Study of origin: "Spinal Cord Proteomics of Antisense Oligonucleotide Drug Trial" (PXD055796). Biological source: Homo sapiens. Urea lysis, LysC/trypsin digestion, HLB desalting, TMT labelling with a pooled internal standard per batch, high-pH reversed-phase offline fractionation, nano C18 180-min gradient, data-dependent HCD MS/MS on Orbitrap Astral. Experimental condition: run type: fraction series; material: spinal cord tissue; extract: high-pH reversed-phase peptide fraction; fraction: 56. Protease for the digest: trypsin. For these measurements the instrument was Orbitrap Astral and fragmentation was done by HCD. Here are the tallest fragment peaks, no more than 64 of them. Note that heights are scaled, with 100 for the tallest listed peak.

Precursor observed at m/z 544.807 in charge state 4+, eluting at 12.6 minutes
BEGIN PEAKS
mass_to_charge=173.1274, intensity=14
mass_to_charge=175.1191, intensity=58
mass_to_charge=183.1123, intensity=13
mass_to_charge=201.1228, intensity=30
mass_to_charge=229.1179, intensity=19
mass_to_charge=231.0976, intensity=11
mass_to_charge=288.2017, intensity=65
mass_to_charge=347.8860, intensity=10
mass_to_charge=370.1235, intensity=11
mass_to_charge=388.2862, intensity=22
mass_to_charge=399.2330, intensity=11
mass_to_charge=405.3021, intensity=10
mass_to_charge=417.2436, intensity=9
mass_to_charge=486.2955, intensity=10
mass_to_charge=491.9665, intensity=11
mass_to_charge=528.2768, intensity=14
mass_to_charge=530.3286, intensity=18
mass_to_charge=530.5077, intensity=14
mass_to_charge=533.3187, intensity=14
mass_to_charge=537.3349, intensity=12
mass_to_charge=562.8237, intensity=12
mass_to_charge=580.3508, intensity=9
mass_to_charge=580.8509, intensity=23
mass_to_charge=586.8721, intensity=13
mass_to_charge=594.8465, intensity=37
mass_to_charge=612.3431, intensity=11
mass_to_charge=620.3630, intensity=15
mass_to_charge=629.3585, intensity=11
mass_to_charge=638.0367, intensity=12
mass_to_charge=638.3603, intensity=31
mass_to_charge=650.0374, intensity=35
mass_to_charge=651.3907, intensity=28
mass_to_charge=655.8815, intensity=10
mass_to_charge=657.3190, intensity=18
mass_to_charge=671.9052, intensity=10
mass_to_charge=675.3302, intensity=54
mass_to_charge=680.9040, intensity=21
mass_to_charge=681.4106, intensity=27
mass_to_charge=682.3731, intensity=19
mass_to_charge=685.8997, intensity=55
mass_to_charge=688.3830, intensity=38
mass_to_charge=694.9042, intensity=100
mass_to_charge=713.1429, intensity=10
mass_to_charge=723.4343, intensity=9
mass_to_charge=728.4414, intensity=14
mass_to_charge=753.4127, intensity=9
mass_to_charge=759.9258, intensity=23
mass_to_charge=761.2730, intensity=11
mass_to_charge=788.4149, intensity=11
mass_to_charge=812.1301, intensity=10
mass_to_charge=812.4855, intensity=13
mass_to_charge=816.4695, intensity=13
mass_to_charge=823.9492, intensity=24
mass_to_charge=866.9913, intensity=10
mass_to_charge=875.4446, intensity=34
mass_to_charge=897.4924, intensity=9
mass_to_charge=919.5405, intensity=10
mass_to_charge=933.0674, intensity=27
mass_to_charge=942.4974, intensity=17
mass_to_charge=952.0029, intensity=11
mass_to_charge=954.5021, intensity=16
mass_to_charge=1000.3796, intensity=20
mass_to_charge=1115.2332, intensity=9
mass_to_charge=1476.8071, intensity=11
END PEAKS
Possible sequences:
1. LDLERK(tmtpro)IESLEEEIR | high, 99%
Theoretical neutral mass: 2175.2072 Da
Bonds covered: 11 of 14
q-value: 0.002
From protein: Glial fibrillary acidic protein (GFAP, P14136)
Protein positions: 184-198
Protein's organism: Homo sapiens
Measured neutral mass: 2175.199 Da
Residues the ladder does not order: E4-K6
Marked peaks: y1 = 175.1191; a2 = 201.1228; b2 = 229.1179; y2 = 288.2017; y3-H2O = 399.2330; y3 = 417.2436; y4-H2O = 528.2768; b6++ = 530.3286; b7++ = 586.8721; y12+++ = 612.3431; y13+++ = 650.0374; b8++ = 651.3907; y5-H2O = 657.3190; y5 = 675.3302; b9-H2O++ = 685.8997; y14+++ = 688.3830; b9++ = 694.9042; y6 = 788.4149; y7 = 875.4446